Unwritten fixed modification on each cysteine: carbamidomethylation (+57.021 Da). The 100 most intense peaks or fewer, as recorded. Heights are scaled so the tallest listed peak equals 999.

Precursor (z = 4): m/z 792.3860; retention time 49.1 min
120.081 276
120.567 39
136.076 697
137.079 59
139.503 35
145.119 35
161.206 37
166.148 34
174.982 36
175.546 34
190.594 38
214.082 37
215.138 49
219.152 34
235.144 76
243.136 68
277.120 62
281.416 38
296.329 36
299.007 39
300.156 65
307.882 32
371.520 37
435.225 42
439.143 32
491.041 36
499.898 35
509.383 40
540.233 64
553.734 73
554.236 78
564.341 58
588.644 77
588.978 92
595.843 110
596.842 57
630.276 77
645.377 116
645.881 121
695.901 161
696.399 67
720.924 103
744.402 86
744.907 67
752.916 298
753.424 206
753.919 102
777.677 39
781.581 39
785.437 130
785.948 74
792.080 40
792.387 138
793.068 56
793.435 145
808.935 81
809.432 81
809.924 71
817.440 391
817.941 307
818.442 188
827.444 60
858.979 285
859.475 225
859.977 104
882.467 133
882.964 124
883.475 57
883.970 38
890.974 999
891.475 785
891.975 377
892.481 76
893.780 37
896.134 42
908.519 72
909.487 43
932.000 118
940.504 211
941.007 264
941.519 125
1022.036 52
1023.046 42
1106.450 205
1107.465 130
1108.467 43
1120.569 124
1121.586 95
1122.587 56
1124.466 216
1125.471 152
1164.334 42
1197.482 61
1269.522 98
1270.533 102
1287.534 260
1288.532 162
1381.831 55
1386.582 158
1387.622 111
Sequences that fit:
1) YNYHLDSSGSYVFENTVATVM[Oxidation]ALRREK [90%]
Modified residues: oxidation on M21
Chemical formula: C139H212N38O45S
Monoisotopic mass: 3165.5189 Da
Error: -1.3 ppm
Explained intensity: 74%
Organism: Homo sapiens
Precursor neutral mass: 3165.515 Da
Labelled peaks: 595.84 y10^2 | 645.38 y11^2 | 695.90 y12^2 | 752.92 y13^2 | 817.44 y14^2 | 890.97 y15^2 | 940.50 y16^2 | 1022.04 y17^2 | 1124.47 b10 | 1287.53 b11 | 1386.58 b12 | 744.40 y13-NH3^2 | 785.44 y14-CH4SO^2 | 808.94 y14-NH3^2 | 858.98 y15-CH4SO^2 | 882.47 y15-NH3^2 | 932.00 y16-NH3^2 | 1106.45 b10-H2O | 553.73 b10-H2O^2 | 1269.52 b11-H2O | 792.39 parent^4 | 277.12 internal-FE | 120.08 imm F | 136.08 imm Y | 137.08 imm Y isotope | 554.24 b10-H2O^2 isotope | 645.88 y11^2 isotope | 696.40 y12^2 isotope | 744.91 y13-NH3^2 isotope | 753.42 y13^2 isotope | 753.92 y13^2 2nd isotope | 809.43 y14-NH3^2 isotope | 817.94 y14^2 isotope | 818.44 y14^2 2nd isotope | 859.48 y15-CH4SO^2 isotope | 859.98 y15-CH4SO^2 2nd isotope | 882.96 y15-NH3^2 isotope | 891.48 y15^2 isotope | 891.98 y15^2 2nd isotope | 892.48 y15^2 3rd isotope | 941.01 y16^2 isotope | 1125.47 b10 isotope | 1270.53 b11-H2O isotope | 1288.53 b11 isotope

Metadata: Species: Homo sapiens. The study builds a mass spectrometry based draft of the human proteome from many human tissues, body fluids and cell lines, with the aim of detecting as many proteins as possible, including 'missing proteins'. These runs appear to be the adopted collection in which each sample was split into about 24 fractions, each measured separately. Digestion protease: trypsin. Fragmentation method: HCD.